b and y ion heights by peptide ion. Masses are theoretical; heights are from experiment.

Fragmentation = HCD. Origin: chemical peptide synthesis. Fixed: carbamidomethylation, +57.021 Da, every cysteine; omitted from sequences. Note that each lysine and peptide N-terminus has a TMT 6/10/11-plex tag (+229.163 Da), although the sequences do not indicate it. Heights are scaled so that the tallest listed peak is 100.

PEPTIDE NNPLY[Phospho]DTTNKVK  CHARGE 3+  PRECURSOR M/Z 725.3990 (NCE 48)
1026.45 = 4% = b6+; 911.42 = 3% = b5+; 832.60 = 5% = y3+; 668.39 = 20% = b4+; 632.39 = 2% = y7++
574.87 = 15% = y6++; 555.31 = 15% = b3+; 524.35 = 2% = y5++; 475.34 = 36% = y2+; 473.83 = 7% = y4++
458.26 = 100% = b2+; 416.80 = 3% = y3++; 376.28 = 78% = y1+; 344.21 = 90% = b1+

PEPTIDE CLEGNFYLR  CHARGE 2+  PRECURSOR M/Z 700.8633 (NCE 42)
1113.52 = 3% = b7+; 1011.53 = 5% = y8+; 950.46 = 14% = b6+; 898.44 = 4% = y7+; 803.39 = 41% = b5+
769.40 = 17% = y6+; 712.38 = 3% = y5+; 689.35 = 10% = b4+; 632.33 = 14% = b3+; 598.33 = 5% = y4+
503.28 = 14% = b2+; 451.27 = 4% = y3+; 390.20 = 26% = b1+; 288.20 = 8% = y2+; 175.12 = 100% = y1+

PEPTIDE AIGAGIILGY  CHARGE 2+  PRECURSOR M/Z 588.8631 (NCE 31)
995.65 = 3% = b9+; 938.62 = 7% = b8+; 825.54 = 68% = b7+; 712.46 = 100% = b6+; 599.37 = 35% = b5+
542.35 = 3% = b4+; 414.29 = 3% = b2+; 352.19 = 5% = y3+; 239.10 = 12% = y2+; 182.08 = 12% = y1+

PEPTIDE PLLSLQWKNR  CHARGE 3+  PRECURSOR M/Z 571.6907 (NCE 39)
1386.84 = 7% = y9+; 1273.76 = 9% = y8+; 1160.67 = 27% = y7+; 1073.64 = 8% = y6+; 960.56 = 9% = y5+
881.57 = 33% = b6+; 832.50 = 19% = y4+; 769.98 = 77% = b9++; 753.51 = 37% = b5+; 712.96 = 25% = b8++
693.92 = 28% = y9++; 646.42 = 12% = y3+; 640.42 = 100% = b4+; 637.38 = 44% = y8++; 580.84 = 28% = y7++
553.39 = 65% = b3+; 537.32 = 16% = y6++; 480.78 = 12% = y5++; 440.31 = 63% = b2+; 416.75 = 16% = y4++
289.16 = 19% = y2+; 175.12 = 64% = y1+

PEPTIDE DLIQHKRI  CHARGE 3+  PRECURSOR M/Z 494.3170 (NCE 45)
910.58 = 4% = y5+; 836.48 = 7% = b5+; 782.52 = 3% = y4+; 699.42 = 46% = b4+; 571.37 = 59% = b3+
568.88 = 22% = y7++; 512.33 = 25% = y6++; 458.28 = 100% = b2+; 455.79 = 10% = y5++; 418.75 = 6% = b5++
391.76 = 4% = y4++; 345.20 = 99% = b1+; 323.23 = 3% = y3++; 288.20 = 7% = y2+; 132.10 = 2% = y1+

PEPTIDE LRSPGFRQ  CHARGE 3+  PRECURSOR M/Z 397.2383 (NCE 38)
887.53 = 4% = b6+; 740.46 = 5% = b5+; 691.35 = 19% = y6+; 604.32 = 70% = y5+; 522.32 = 6% = b7++
507.27 = 83% = y4+; 499.36 = 4% = b2+; 450.25 = 18% = y3+; 444.27 = 42% = b6++; 424.23 = 3% = y7++
370.73 = 53% = b5++; 343.25 = 47% = b1+; 303.18 = 11% = y2+; 302.66 = 21% = y5++; 293.70 = 17% = b3++
250.18 = 100% = b2++; 147.08 = 18% = y1+

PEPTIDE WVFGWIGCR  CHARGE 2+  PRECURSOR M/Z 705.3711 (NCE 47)
994.49 = 5% = y8+; 905.49 = 4% = b5+; 895.42 = 9% = y7+; 748.36 = 9% = y6+; 719.41 = 49% = b4+
691.33 = 3% = y5+; 662.39 = 28% = b3+; 515.32 = 53% = b2+; 505.26 = 11% = y4+; 416.25 = 100% = b1+
392.17 = 26% = y3+; 335.15 = 8% = y2+; 175.12 = 61% = y1+

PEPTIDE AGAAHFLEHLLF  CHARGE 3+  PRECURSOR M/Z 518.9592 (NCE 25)
1026.56 = 4% = b8+; 918.51 = 3% = y7+; 771.44 = 3% = y6+; 695.40 = 6% = b11++; 638.85 = 49% = b10++
582.31 = 100% = b9++; 513.78 = 14% = b8++; 500.30 = 13% = b4+; 449.26 = 4% = b7++; 429.27 = 2% = b3+
392.72 = 6% = b6++; 319.18 = 17% = b5++; 279.17 = 21% = y2+; 166.09 = 9% = y1+; 120.08 = 6% = immonium F

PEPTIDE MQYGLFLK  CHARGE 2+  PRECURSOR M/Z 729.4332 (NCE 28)
1097.66 = 51% = y7+; 1082.59 = 42% = b7+; 822.44 = 76% = b5+; 806.53 = 80% = y5+; 749.51 = 24% = y4+
709.35 = 58% = b4+; 652.33 = 49% = b3+; 636.43 = 74% = y3+; 489.36 = 60% = y2+; 489.27 = 100% = b2+
376.28 = 99% = y1+; 361.21 = 95% = b1+